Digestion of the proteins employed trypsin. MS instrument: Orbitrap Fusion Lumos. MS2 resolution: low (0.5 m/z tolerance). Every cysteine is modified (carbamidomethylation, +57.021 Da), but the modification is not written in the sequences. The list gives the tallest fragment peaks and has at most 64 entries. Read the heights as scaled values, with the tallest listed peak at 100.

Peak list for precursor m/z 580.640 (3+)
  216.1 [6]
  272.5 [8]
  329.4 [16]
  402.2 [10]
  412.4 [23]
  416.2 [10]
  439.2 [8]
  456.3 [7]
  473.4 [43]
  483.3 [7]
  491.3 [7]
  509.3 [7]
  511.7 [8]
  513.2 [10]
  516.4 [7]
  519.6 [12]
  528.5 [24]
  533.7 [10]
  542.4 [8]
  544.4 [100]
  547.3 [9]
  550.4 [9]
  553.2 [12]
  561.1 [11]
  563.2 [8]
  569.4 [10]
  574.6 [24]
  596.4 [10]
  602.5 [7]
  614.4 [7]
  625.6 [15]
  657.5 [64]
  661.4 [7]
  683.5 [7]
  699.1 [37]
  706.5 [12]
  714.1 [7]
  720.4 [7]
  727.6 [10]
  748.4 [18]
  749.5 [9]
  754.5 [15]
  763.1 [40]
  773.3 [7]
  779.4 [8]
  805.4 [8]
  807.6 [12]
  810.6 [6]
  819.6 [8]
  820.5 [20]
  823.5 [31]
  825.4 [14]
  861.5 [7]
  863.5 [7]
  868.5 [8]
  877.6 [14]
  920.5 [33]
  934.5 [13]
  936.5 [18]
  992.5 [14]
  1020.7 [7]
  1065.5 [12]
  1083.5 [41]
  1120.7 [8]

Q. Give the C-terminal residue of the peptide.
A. That is lysine (K).

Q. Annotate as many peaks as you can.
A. b2 at 216.1 | y6²⁺ at 329.4 | y3 at 402.2 | y8²⁺ at 439.2 | y4-NH3 at 456.3 | y4 at 473.4 | b4 at 491.3 | b9²⁺ at 542.4 | y5 at 544.4 | y14³⁺ at 547.3 | y10²⁺ at 561.1 | p-H2O³⁺ at 574.6 | y11²⁺ or b11-H2O²⁺ at 625.6 | y6 at 657.5 | y12²⁺ at 699.1 | a6 at 720.4 | b6 at 748.4 | b6 13C at 749.5 | y13²⁺ at 763.1 | y7 at 820.5 | b7 at 863.5 | y8 at 877.6 | b8 at 920.5 | y9 at 992.5 | b9-H2O at 1065.5 | b9 at 1083.5 | y10 at 1120.7

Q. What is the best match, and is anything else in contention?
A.
1. TNKFEQDGYLAAVRK (prob. 99%)